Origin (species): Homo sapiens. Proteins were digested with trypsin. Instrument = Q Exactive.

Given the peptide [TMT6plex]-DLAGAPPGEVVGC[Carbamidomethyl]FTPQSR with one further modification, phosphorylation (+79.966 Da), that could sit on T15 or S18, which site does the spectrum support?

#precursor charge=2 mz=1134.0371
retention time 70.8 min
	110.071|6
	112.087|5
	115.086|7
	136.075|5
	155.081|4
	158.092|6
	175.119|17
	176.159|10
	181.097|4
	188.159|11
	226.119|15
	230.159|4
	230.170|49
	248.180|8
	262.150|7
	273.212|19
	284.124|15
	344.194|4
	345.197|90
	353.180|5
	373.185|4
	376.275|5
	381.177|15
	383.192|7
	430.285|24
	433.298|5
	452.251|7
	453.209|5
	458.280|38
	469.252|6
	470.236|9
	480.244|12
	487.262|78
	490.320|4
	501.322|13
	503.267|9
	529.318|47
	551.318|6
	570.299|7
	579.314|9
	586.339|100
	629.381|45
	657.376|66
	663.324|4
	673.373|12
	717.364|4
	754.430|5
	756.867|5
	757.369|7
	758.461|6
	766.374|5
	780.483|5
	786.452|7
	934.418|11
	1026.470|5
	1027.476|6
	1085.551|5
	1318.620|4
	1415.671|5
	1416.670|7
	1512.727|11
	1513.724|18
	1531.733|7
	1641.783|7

T15 is the modified position, so the peptide reads [TMT6plex]-DLAGAPPGEVVGC[Carbamidomethyl]FT[Phospho]PQSR. The assignment to T15 agrees with y2 at 262.150 and y4 at 487.262, while the assignment to S18 does not.

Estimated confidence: almost certain, 99%
Annotation: 586.339 (b4), 345.197 (b1), 487.262 (y4), 657.376 (b5), 230.170 (whole tag), 529.318 (b3), 629.381 (a5), 458.280 (b2), 430.285 (a2), 1513.724 (y14-H3PO4 M+1), 175.119 (y1), 381.177 (internal PPGE), 226.119 (internal PQ), 284.124 (internal PGE), 501.322 (a3), 480.244 (internal PPGEV), 934.418 (y8-H3PO4), 1512.727 (y14-H3PO4), 470.236 (y4-NH3), 579.314 (internal PPGEVV), 1416.670 (y13-H3PO4 M+1), 570.299 (y5-H3PO4), 262.150 (y2), 383.192 (internal PGEV), 757.369 (y14-H3PO4++ M+1), 158.092 (y1-NH3), 469.252 (y4-H2O), 756.867 (y14-H3PO4++), 1415.671 (y13-H3PO4), 112.087 (imm R-NH3), 754.430 (b6), 155.081 (internal PG), 717.364 (y6-H3PO4), 373.185 (y3-NH3), 1318.620 (y12-H3PO4)